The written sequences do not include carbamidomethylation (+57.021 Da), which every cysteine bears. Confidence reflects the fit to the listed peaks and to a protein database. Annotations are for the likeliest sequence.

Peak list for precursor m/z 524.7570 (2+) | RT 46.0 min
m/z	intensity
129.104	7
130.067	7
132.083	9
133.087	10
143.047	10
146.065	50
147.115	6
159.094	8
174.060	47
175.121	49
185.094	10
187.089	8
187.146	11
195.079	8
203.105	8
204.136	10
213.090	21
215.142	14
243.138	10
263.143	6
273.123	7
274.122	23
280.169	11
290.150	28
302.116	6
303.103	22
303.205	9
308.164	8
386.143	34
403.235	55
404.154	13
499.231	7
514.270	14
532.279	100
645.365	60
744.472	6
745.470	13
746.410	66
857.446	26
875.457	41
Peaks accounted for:
- y1, 175.121
- y2, 290.150
- y3, 403.235
- y4, 532.279
- y5, 645.365
- y6, 746.410
- y7, 875.457
- b1, 174.060
- b2, 303.103
- b3, 404.154
- y2-NH3, 273.123
- y4-H2O, 514.270
- y7-H2O, 857.446
- b3-H2O, 386.143
- b4-H2O, 499.231
- a1, 146.065
- int TL-CO, 187.146
- int TL, 215.142
- int LE, 243.138
Top candidate: [+42.0106]-METLEIDR
Probability: 99%
Mods: acetylation on the N-terminus; Formula: C43H73N11O17S; Calculated monoisotopic mass: 1047.4907 Da; Neutral mass: 1047.499 Da; Order not fixed by the main ion series: none

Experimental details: In terms of species, the sample is from Homo sapiens. Cleaved with trypsin. Fragmentation mode: HCD.